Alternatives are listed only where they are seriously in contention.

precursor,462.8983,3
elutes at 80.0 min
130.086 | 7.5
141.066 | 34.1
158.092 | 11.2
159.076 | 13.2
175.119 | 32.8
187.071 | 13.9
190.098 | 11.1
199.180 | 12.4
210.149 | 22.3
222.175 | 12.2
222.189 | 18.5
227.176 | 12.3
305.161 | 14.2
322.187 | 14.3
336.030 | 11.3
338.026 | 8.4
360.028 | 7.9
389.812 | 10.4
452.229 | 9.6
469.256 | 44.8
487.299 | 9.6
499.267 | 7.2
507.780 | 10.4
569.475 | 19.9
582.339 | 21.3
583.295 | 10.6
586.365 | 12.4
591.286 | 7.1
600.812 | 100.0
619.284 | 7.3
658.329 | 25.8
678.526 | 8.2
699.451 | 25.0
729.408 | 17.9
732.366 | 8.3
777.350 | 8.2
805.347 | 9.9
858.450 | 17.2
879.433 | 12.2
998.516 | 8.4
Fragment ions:
- y1, 175.119
- y2, 322.187
- y3, 469.256
- y4, 582.339
- y5, 729.408
- y6, 858.450
- y7^2, 507.780
- y9^2, 600.812
- y10^2, 658.329
- b2, 187.071
- b7, 805.347
- y1-NH3, 158.092
- y2-NH3, 305.161
- y3-NH3, 452.229
- y7-NH3^2, 499.267
- a2, 159.076
- a7, 777.350
Ranked matches:
#1 ADGEREFLFFR (prob. 99%)
Elemental formula: C64H91N17O18
Mass error: +0.2 ppm
Precursor neutral mass: 1385.673 Da
Residues the ladder does not order: G3-E4

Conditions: Biological source: Cajanus cajan. Recorded for this sample: material: leaf. Cleavage enzyme: trypsin. The measurements were made on Q Exactive HF.